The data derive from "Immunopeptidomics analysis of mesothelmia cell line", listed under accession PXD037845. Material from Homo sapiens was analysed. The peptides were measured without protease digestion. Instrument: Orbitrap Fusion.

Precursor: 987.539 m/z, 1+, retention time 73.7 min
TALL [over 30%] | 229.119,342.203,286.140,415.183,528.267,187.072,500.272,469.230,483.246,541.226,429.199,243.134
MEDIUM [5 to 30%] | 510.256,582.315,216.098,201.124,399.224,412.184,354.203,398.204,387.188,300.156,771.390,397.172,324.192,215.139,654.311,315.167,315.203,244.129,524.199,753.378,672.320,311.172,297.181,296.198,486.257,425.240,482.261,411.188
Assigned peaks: b2 at 187.072; b3 at 286.140; b4 at 415.183; b5 at 528.267; b8 at 771.390; b5-H2O at 510.256; b8-H2O at 753.378; a4 at 387.188; a5 at 500.272; int(VSG) at 244.129; int(VEL-H2O) at 324.192; int(VEL) at 342.203
Assignment: GEVELVSGVV 99%
Modified residues: none
Calculated monoisotopic mass: 986.5284 Da
Cleavages seen: 5 of 9
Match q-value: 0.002
Protein: Synaptic vesicle membrane protein VAT-1 homolog (VAT1, Q99536)
Protein positions: 333-342
Protein's organism: Homo sapiens